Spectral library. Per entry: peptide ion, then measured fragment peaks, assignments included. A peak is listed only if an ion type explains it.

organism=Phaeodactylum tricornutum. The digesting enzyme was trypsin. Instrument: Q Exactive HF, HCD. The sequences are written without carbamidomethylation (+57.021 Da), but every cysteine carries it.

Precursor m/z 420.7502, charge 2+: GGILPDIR
1) 613.365,0.09 "y5"
2) 500.282,0.33 "y4"
3) 403.233,0.08 "y3"
4) 288.203,1.00 "y2"
5) 271.176,0.07 "y2-NH3"
6) 250.644,0.03 "y4²⁺"
7) 228.134,0.20 "b3"
8) 200.140,0.03 "a3"
9) 175.119,0.27 "y1"
10) 158.092,0.03 "y1-NH3"
Assignment confidence: 98%